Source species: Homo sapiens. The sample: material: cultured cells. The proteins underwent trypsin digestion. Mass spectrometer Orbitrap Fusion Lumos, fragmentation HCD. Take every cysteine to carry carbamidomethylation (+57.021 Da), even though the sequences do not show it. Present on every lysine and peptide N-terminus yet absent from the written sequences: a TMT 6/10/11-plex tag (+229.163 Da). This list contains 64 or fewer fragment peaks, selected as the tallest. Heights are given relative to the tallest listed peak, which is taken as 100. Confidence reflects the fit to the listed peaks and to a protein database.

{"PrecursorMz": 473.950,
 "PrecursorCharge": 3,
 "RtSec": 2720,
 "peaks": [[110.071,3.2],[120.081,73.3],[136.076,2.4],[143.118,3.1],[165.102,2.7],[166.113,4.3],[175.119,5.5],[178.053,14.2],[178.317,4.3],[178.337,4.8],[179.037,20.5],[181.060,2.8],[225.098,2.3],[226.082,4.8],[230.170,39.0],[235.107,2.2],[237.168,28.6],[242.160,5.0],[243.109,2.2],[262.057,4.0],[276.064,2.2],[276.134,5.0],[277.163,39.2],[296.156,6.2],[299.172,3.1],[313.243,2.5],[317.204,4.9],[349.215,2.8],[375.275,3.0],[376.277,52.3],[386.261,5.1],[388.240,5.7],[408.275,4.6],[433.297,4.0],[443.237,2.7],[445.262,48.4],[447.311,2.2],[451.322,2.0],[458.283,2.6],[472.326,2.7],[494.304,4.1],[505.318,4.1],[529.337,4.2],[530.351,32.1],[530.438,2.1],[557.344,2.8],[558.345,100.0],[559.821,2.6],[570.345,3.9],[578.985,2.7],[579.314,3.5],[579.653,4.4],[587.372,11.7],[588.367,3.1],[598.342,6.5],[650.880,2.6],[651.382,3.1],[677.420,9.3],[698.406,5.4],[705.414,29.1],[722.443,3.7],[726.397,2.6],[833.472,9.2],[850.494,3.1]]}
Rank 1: SAGLFQNPK - 0.99
Calculated monoisotopic mass: 1418.8287 Da
Bond coverage: 8 of 8
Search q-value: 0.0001
Species: Homo sapiens
Measured neutral mass: 1418.828 Da
Peak assignments: F immonium 120.081, cleaved tag 230.170, y2(2+) 237.168, int. QN 243.109, int. FQ 276.134, b1 317.204, y1 376.277, b2 388.240, b3 445.262, a4 530.351, b4 558.345, y3-NH3 570.345, y3 587.372, a5 677.420, y4-NH3 698.406, b5 705.414, b6 833.472